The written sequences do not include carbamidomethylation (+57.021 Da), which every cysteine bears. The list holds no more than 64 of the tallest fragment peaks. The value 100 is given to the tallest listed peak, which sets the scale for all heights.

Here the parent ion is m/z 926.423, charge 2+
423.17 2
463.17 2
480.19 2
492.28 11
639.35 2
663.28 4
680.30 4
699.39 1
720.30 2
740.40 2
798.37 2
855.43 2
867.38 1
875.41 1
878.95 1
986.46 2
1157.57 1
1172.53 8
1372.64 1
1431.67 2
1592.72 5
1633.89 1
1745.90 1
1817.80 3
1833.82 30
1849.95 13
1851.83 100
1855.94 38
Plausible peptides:
1. QMYGK[+72.0211]GEMDTFPTFK (probable, 90%)
PTMs: lactylation on K5 | Elemental formula: C83H122N18O26S2 | Calculated mass: 1850.8219 Da | Matched intensity: 61% | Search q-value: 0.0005 | Species: Mus musculus | Observed mass: 1850.831 Da
Assignments:
- b3, 423.17
- b4-NH3, 463.17
- b4, 480.19
- y4, 492.28
- y5, 639.35
- b5-NH3, 663.28
- b5, 680.30
- b6-NH3, 720.30
- y6, 740.40
- y7, 855.43
- y8, 986.46
- y10, 1172.53
- y11, 1372.64
- y13, 1592.72
- prec, 1851.83

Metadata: Species: Mus musculus. Sample conditions: material: kidney. The digesting enzyme was trypsin. What were the spectra measured on? timsTOF Pro. Charge deconvolution was applied to those fragments whose charge was readable.